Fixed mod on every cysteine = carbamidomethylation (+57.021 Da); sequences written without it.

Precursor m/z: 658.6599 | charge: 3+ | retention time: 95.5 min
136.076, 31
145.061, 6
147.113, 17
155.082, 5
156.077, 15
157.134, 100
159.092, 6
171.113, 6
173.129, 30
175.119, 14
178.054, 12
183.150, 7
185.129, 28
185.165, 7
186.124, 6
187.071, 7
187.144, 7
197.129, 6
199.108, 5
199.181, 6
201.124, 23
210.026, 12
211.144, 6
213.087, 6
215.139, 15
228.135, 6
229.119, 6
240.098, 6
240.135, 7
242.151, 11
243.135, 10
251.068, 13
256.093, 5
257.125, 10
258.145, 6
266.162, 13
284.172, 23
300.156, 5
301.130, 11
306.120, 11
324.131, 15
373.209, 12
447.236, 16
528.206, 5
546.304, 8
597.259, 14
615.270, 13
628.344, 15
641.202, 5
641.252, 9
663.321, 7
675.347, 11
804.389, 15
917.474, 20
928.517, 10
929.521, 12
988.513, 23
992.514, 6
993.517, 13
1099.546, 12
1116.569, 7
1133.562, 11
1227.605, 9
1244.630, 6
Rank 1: AIGSGSEGAQQALEEVYHK
Assignment confidence: almost certain, 99%
Theoretical neutral mass: 1972.9490 Da
Precursor mass error: +4.5 ppm
Cleavages seen: 12 of 18
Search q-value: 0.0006
Identified fragments:
y1 147.113
y2 284.172
y3 447.236
y4 546.304
y5 675.347
y6 804.389
y7 917.474
y8 988.513
y9 1116.569
y10 1244.630
b2 185.129
b3 242.151
y2-H2O 266.162
y9-NH3 1099.546
y10-NH3 1227.605
a2 157.134
int GS 145.061
int IG 171.113
int EG 187.071
int EV-CO 201.124
int LE-CO 215.139
int EV 229.119
int IGS-H2O 240.135
int LE 243.135
int QQ 257.125
int IGS 258.145
int YH 301.130
Imm-Y 136.076

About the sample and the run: Enzyme: trypsin. Mass spectrometer: Q Exactive. Fragmentation method: HCD.